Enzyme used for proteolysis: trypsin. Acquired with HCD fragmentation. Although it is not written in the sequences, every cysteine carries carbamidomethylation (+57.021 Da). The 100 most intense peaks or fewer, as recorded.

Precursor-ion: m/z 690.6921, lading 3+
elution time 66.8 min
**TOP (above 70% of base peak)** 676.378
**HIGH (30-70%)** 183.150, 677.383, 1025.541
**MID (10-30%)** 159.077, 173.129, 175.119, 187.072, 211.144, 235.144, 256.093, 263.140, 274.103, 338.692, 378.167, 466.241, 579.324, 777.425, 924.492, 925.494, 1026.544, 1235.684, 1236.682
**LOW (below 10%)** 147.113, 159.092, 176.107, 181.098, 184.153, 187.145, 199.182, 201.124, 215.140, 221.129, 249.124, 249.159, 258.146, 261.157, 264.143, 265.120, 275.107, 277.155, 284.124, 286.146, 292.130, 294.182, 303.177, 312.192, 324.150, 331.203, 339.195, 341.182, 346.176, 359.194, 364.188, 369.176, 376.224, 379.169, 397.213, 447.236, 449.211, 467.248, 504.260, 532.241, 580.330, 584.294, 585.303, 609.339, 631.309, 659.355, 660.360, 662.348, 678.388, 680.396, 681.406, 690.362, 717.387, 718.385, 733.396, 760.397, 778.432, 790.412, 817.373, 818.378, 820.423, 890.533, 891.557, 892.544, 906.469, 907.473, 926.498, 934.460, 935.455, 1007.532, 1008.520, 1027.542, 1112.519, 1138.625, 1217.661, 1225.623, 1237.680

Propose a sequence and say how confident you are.
GESIYVDAPITFTPIYQR (0.99)

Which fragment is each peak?
676.378 y5, 677.383 y5 iso1, 1025.541 y8, 777.425 y6, 187.072 b2, 466.241 y3, 256.093 b3-H2O, 924.492 y7, 1026.544 y8 iso1, 235.144 YV-CO internal, 274.103 b3, 1235.684 y10, 263.140 YV internal, 173.129 SI-CO internal, 338.692 y5(2+), 925.494 y7 iso1, 378.167 YVD internal, 579.324 y4, 1236.682 y10 iso1, 175.119 y1, 159.077 a2, 294.182 PIT-H2O internal, 221.129 TF-CO internal, 312.192 PIT internal, 778.432 y6 iso1, 678.388 y5 iso2, 659.355 y5-NH3, 187.145 IT-CO internal, 201.124 SI internal, 369.176 b4-H2O, 449.211 y3-NH3, 817.373 b8-H2O, 339.195 y5(2+) iso1, 249.124 TF internal, 1007.532 y8-H2O, 376.224 IYV internal, 1027.542 y8 iso2, 364.188 SIY internal, 215.140 IT internal, 1138.625 y9, 609.339 y10-H2O(2+), 926.498 y7 iso2, 1237.680 y10 iso2, 303.177 y2, 1217.661 y10-H2O, 580.330 y4 iso1, 292.130 YQ internal, 467.248 y3 iso1, 1008.520 y8-NH3, 346.176 FTP internal, 631.309 b6-H2O, 284.124 DAP internal, 264.143 YV internal iso1, 379.169 YVD internal iso1, 249.159 IY-CO internal, 532.241 b5-H2O, 760.397 y6-NH3, 275.107 b3 iso1, 277.155 IY internal, 660.360 y5-NH3 iso1, 818.378 b8-H2O iso1
Probably mixed in: LPLSSISHLSIDGDLYLNHVHWGGK/4 at m/z 690.37, with 147.113 y1, 211.144 b2, 261.157 y3, 447.236 y4, 584.294 y5, 820.423 y7, 934.460 y8